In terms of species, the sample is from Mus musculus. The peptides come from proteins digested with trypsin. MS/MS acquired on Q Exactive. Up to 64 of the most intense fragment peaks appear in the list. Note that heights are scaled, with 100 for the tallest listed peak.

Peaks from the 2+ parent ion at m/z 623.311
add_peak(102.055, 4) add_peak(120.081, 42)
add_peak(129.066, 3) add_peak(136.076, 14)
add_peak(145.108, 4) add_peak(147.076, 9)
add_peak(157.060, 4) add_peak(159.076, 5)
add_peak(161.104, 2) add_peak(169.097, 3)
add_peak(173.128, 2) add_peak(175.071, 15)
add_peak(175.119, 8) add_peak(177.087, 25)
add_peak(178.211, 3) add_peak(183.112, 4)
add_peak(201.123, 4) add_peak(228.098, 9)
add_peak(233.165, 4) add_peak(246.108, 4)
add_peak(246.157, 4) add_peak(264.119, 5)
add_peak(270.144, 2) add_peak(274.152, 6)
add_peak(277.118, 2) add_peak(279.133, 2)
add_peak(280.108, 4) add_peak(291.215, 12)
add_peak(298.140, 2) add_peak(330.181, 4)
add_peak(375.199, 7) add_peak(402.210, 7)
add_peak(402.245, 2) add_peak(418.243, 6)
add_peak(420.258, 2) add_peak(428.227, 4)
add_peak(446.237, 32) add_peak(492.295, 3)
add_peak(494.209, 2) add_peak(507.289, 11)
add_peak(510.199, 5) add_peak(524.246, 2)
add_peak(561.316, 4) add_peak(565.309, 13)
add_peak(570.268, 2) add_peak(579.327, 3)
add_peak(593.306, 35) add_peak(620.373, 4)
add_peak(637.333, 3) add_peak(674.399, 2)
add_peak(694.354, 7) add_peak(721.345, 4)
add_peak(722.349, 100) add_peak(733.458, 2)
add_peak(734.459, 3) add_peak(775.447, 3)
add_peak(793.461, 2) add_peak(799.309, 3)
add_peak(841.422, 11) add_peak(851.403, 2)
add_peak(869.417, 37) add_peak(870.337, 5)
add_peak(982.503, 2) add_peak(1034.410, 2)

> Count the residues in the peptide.
The peptide has 10 residues.

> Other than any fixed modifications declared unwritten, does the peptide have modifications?
The answer is yes: an iTRAQ 4-plex tag on the N-terminus.

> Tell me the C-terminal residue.
Alanine, written A.

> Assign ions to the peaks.
y2 +SA = 177.087; y3 +S = 264.119; b1 +[+144.1021]-E = 274.152; b2 +T = 375.199; b3 +A = 446.237; b4 +F = 593.306; b5 +E = 722.349; b6 +F = 869.417; b7 +L = 982.503; y2-H2O = 159.076; y3-H2O = 246.108; b3-H2O = 428.227; b6-H2O = 851.403; a1 = 246.157; a3 = 418.243; a4 = 565.309; a5 = 694.354; a6 = 841.422; int. SS-CO = 147.076; int. SS-H2O = 157.060; int. LS-CO = 173.128; int. SS = 175.071; int. LS-H2O = 183.112; int. LS = 201.123; int. FE = 277.118; imm. E = 102.055; imm. F = 120.081; cleaved tag = 145.108

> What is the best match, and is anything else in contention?
[+144.1021]-ETAFEFLSSA
Posterior probability: 0.99

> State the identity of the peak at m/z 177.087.
That's y2 at m/z 177.087, in other words the last 2 residues (SA), charge 1+.

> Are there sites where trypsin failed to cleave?
None.

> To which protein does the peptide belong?
Malate dehydrogenase, cytoplasmic (Mdh1, P14152), residues 325 to 334.

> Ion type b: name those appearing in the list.
b1, b2, b3, b4, b5, b6 and b7.